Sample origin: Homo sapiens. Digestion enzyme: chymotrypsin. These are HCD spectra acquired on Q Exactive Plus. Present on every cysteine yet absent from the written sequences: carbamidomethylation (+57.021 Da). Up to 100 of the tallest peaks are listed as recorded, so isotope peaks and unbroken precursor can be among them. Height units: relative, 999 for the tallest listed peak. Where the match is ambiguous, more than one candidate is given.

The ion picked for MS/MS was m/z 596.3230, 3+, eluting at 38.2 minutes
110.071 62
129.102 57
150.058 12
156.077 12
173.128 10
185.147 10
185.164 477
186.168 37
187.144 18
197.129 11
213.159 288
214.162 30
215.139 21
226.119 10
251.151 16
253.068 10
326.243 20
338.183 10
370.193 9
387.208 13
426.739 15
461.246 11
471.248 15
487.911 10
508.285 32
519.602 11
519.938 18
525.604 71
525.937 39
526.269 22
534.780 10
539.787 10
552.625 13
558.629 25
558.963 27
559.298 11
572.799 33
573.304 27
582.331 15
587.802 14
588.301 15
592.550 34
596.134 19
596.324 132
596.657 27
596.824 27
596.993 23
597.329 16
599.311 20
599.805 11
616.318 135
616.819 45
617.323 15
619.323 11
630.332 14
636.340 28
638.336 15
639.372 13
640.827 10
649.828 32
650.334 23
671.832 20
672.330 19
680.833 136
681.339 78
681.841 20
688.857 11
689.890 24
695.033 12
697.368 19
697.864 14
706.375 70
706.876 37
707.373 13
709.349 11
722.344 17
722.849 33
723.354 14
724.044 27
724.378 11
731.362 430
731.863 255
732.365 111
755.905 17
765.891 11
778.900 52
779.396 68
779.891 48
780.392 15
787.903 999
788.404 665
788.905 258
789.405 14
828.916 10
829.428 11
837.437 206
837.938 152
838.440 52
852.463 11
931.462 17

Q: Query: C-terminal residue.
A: Tyrosine, Y.

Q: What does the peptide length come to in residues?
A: A total of 16 residues.

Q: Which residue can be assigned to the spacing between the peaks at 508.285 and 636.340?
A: The spacing comes out at 128.055. That corresponds to glutamine (Q), residue mass 128.059.

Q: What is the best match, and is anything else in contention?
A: IVLTESGRSAHQVARY
Confidence in the match: 0.99
Alternative assignments: none

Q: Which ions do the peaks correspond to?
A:
  338.183 y2
  508.285 y4
  636.340 y5
  387.208 y6²⁺
  931.462 y8
  572.799 y10²⁺
  616.318 y11²⁺
  680.833 y12²⁺
  731.362 y13²⁺
  487.911 y13³⁺
  787.903 y14²⁺
  525.604 y14³⁺
  837.437 y15²⁺
  558.629 y15³⁺
  213.159 b2
  326.243 b3
  619.323 y5-NH3
  671.832 y12-H2O²⁺
  722.849 y13-NH3²⁺
  778.900 y14-H2O²⁺
  779.396 y14-NH3²⁺
  828.916 y15-NH3²⁺
  185.164 a2
  596.324 precursor³⁺
  187.144 internal-LT-CO
  197.129 internal-LT-H2O
  215.139 internal-LT
  110.071 immonium H
  186.168 a2 M+1
  214.162 b2 M+1
  525.937 y14³⁺ M+1
  526.269 y14³⁺ M+2
  558.963 y15³⁺ M+1
  559.298 y15³⁺ M+2
  573.304 y10²⁺ M+1
  596.657 precursor³⁺ M+1
  596.993 precursor³⁺ M+2
  597.329 precursor³⁺ M+3
  616.819 y11²⁺ M+1
  617.323 y11²⁺ M+2
  672.330 y12-H2O²⁺ M+1
  681.339 y12²⁺ M+1
  681.841 y12²⁺ M+2
  723.354 y13-NH3²⁺ M+1
  731.863 y13²⁺ M+1
  732.365 y13²⁺ M+2
  779.891 y14-NH3²⁺ M+1
  780.392 y14-NH3²⁺ M+2
  788.404 y14²⁺ M+1
  788.905 y14²⁺ M+2
  789.405 y14²⁺ M+3
  837.938 y15²⁺ M+1
  838.440 y15²⁺ M+2